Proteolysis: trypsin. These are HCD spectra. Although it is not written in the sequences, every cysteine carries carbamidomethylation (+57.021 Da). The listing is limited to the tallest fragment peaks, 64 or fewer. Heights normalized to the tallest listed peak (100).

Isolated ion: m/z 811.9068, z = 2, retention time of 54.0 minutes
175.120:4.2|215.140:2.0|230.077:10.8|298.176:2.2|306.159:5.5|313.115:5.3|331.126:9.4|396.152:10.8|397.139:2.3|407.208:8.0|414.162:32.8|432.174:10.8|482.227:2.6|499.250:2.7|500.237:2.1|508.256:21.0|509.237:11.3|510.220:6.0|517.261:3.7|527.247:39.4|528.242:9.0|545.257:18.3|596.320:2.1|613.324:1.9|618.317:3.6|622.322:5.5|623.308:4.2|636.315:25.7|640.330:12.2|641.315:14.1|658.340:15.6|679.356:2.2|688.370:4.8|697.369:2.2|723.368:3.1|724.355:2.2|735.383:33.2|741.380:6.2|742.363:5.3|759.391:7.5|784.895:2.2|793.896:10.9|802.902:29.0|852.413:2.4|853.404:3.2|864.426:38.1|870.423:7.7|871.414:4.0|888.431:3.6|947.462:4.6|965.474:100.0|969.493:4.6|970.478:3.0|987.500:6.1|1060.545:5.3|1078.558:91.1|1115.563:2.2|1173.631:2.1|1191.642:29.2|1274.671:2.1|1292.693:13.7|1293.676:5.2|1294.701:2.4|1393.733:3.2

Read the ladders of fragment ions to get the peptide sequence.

The 2+ precursor at m/z 811.9068 corresponds to a neutral mass of 1621.799 Da.

Series: y; read from: C-terminus; start: water plus a proton (19.018):
y1 175.120: +156.102 = R
y2 306.159: +131.039 = M
y3 407.208: +101.049 = T
y4 508.256: +101.048 = T
y5 636.315: +128.059 = Q
y6 735.383: +99.068 = V
y7 864.426: +129.043 = tentatively E
y8 965.474: +101.048 = T
y9 1078.558: +113.084 = L/I
y10 1191.642: +113.084 = L/I
y11 1292.693: +101.051 = T
y12 1393.733: +101.040 = T
Remaining mass between the last y ion and MH+: 229.07 = possibly D + N (order not shown)

In the b series, reading runs from the N-terminus and begins at a proton (1.007):
b2 230.077: +229.070 = possibly D + N (order not shown)
b3 331.126: +101.049 = T
b4 432.174: +101.048 = T
b5 545.257: +113.083 = L/I
b6 658.340: +113.083 = L/I
b7 759.391: +101.051 = T
b8 888.431: +129.040 = tentatively E
b9 987.500: +99.069 = V
b10 1115.563: +128.063 = Q

So far the sequence reads [gap 229.070]TTLLT[gap 129.040]VQTTMR, with masses in place of the unread parts. Each L may be isoleucine.

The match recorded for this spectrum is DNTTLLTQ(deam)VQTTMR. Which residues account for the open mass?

229.070 Da is DN, whose residues add up to 229.070.
129.040 Da is Q(deam), whose residues add up to 129.043.
Total: 1621.798 Da calculated, 1621.799 Da from the precursor.

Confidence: firm, 99%
Peak assignments: 965.474 = y8, 1078.558 = y9, 527.247 = b5-H2O, 864.426 = y7, 735.383 = y6, 414.162 = b4-H2O, 1191.642 = y10, 802.902 = parent-H2O²⁺, 636.315 = y5, 508.256 = y4, 545.257 = b5, 658.340 = b6, 641.315 = b6-NH3, 1292.693 = y11, 640.330 = b6-H2O, 432.174 = b4, 230.077 = b2, 331.126 = b3, 407.208 = y3, 870.423 = b8-H2O, 759.391 = b7, 741.380 = b7-H2O, 987.500 = b9, 306.159 = y2, 1060.545 = y9-H2O, 313.115 = b3-H2O, 742.363 = b7-NH3, 688.370 = y12-H2O²⁺, 969.493 = b9-H2O, 947.462 = y8-H2O, 175.120 = y1, 871.414 = b8-NH3, 517.261 = a5, 888.431 = b8, 1393.733 = y12, 970.478 = b9-NH3, 697.369 = y12²⁺, 1115.563 = b10, 1274.671 = y11-H2O, 596.320 = y10²⁺, 1173.631 = y10-H2O, 215.140 = internal-TL